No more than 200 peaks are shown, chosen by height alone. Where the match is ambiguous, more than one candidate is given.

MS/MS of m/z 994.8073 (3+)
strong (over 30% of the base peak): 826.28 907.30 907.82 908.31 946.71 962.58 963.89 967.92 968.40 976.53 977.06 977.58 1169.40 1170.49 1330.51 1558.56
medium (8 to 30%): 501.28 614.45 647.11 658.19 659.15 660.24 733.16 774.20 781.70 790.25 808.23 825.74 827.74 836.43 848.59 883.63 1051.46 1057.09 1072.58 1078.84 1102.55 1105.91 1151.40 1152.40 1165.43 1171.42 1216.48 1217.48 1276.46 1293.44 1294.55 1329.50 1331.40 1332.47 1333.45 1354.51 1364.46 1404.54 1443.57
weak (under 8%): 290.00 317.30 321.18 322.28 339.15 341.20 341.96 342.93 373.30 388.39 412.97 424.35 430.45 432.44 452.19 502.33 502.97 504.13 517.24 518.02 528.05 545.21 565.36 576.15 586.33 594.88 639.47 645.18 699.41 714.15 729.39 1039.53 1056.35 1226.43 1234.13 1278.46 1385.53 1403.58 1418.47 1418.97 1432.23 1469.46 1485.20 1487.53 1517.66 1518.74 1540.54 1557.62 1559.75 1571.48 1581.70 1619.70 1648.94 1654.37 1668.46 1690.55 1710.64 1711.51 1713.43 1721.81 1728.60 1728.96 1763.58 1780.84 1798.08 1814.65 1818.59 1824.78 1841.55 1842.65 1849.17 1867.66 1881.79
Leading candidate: IQNDLDQQTIYANTAQNNYEQELQK
Confidence: very high
Calculated mass: 2981.4003 Da | Explained intensity: 34% | Cleavages seen: 16 of 24 | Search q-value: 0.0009 | Protein match: Protein MLP1 (MLP1, Q02455) | Protein positions: 1025-1049 | Organism: Saccharomyces cerevisiae | Observed mass: 2981.400 Da | Order taken from the database: I1-D6, Q8-T9, N18-Y19, E22-L23
Fragment assignments: y4 (517.24); y5 (645.18); y6 (774.20); y8 (1051.46); y9 (1165.43); y10 (1293.44); y10++ (647.11); y11 (1364.46); y12++ (733.16); y13++ (790.25); y14++ (826.28); y15++ (907.30); y16++ (963.89); y18++ (1078.84); b6 (699.41); b9 (1056.35); b11 (1332.47); b12 (1403.58); b13 (1517.66); b23++ (1354.51); b24++ (1418.47); y10-NH3 (1276.46); b10-H2O (1151.40); b10-NH3 (1152.40); b12-H2O (1385.53); b15-H2O++ (836.43); y13-NH3++ or y13-H2O++ (781.70); b10 or b20++ (1169.40); y10 M+1 (1294.55); b11 M+1 (1333.45); b13 M+1 (1518.74)

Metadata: Taxonomy: Saccharomyces cerevisiae. Sample details: material: Rad3-protein A immunoprecipitate (TFIIH) from whole-cell extract; medium: CSM minus leucine; extract: IgG pull-down, TEV elution, trypsin digest. Protease: trypsin. Instrument for these spectra: Orbitrap Eclipse. MS2 resolution: low (0.5 m/z tolerance).